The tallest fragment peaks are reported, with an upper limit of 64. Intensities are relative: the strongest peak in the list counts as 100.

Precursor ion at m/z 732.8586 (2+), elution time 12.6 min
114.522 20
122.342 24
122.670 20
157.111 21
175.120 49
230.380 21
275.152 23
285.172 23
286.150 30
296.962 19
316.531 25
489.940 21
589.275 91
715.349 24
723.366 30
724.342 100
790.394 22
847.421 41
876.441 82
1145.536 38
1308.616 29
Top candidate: RYPGDLSGGMQQR
Certainty: strong
Calculated mass: 1463.6939 Da
Error: +5.9 ppm
Intensity explained: 58%
Bond coverage: 4 of 12
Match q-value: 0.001
Protein: Quaternary amine transport ATP-binding protein (DEACI_1613, A0A8S0X7M8)
Organism: Acididesulfobacillus acetoxydans
Residues whose order the peaks leave open: P3-D5, L6-Q12
Peak labels:
114.522 20 unknown
122.342 24 unknown
122.670 20 unknown
157.111 21 y1-H2O
175.120 49 y1
230.380 21 unknown
275.152 23 unknown
285.172 23 unknown
286.150 30 y2-NH3
296.962 19 unknown
316.531 25 unknown
489.940 21 unknown
589.275 91 b5
715.349 24 unknown
723.366 30 unknown
724.342 100 p-NH3++
790.394 22 unknown
847.421 41 unknown
876.441 82 y8
1145.536 38 y11
1308.616 29 y12

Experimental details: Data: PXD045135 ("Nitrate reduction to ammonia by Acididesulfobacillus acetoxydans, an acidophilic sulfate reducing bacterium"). The biological material was derived from Acididesulfobacillus acetoxydans. Sample conditions: strain: DSM 29876; material: cells; medium: anoxic basal medium with glycerol and yeast extract; time: mid-exponential phase; treatment: nitrate as electron acceptor (20 mM nitrate). Digest: trypsin. Instrument and fragmentation method: Orbitrap Exploris 480, HCD.